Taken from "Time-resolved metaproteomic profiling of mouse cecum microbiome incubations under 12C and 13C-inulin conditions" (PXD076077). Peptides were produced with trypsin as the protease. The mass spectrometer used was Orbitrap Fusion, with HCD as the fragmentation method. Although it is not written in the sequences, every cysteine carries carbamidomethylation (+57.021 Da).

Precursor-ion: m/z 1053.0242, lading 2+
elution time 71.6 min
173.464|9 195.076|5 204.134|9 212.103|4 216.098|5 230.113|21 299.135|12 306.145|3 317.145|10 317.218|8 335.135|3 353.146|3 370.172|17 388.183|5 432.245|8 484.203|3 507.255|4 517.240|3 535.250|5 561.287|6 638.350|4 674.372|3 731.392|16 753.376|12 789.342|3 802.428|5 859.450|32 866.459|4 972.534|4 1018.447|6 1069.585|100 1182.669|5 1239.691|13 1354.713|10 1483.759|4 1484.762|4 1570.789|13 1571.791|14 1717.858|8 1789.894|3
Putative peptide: TQSAFSEDGLPIGAGLEDLGK
Match probability: 60%
Alternative assignments: SQTAFSEDGLPIGAGLEDLGK (30%)
Different peptides fit this precursor.
Observed mass: 2104.034 Da
What each peak is, taking the likeliest candidate: y11 1069.585; y9 859.450; b2 230.113; b4-H2O 370.172; y7 731.392; y16+i 1571.791; y16 1570.789; y13 1239.691; b3-H2O 299.135; b3 317.145; y14 1354.713; y2 204.134; y4 432.245; y3 317.218; y17 1717.858; y5 561.287; b10-H2O 1018.447; b4 388.183; y8 802.428; y12 1182.669; QS internal 216.098; b5 535.250; y15+i 1484.762; y15 1483.759; a5 507.255; b2-H2O 212.103; y10 972.534; SAF internal 306.145; b5-H2O 517.240; y6 674.372